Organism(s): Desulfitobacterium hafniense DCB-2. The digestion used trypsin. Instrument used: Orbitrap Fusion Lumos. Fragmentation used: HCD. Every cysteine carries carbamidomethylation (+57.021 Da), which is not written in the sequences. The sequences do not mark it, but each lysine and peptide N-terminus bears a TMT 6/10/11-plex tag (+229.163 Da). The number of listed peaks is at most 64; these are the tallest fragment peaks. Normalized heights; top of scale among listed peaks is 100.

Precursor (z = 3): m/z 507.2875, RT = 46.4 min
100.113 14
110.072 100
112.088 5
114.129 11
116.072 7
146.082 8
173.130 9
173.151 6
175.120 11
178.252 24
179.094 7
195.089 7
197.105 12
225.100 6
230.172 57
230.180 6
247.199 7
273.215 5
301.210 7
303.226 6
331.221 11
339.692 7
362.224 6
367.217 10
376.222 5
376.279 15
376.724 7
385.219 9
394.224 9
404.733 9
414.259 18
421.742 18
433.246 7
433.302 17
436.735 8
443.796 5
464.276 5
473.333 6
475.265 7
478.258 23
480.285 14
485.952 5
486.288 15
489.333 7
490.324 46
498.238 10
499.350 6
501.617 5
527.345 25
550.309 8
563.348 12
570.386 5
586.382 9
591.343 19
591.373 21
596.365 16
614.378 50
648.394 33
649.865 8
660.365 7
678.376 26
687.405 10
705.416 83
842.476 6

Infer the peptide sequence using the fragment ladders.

A neutral mass of 1518.841 Da follows from the precursor at m/z 507.2875 with charge 3+.

The y series is read from the C-terminus and starts from water plus a proton (19.018):
y1 376.279: +357.261 = K(+229.16)
y2 433.302: +57.023 = G
y3 490.324: +57.022 = G
y4 591.373: +101.049 = T
y5 648.394: +57.021 = G
y6 705.416: +57.022 = G
y7 842.476: +137.060 = H
The whole peptide (MH+) lies 677.37 above the last y ion, matching a gap (residues unknown)

The b series is read from the N-terminus and starts from a proton (1.007):
b1 331.221: +330.214 = T with the terminal +229.16
b2 478.258: +147.037 = M(+15.99)
b3 591.343: +113.085 = L/I
b4 678.376: +87.033 = S

Record: peptide TM(ox)ISHGGTGGK, matched; mass 1518.823 Da, calculated. The mass differences alone cannot distinguish L from I.

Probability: 0.99
Peak annotations:
110.072 → imm H
195.089 → internal-HG
197.105 → internal-SH-CO
225.100 → internal-SH
230.172 → whole tag
303.226 → a(1)
331.221 → b(1)
376.279 → y(1)
414.259 → b(2)-CH4SO
421.742 → y(7) 2+
433.302 → y(2)
436.735 → b(6) 2+
478.258 → b(2)
485.952 → parent-CH4SO 3+
490.324 → y(3)
527.345 → b(3)-CH4SO
563.348 → a(3)
591.343 → b(3)
591.373 → y(4)
614.378 → b(4)-CH4SO
648.394 → y(5)
660.365 → b(4)-H2O
678.376 → b(4)
687.405 → y(6)-H2O
705.416 → y(6)
842.476 → y(7)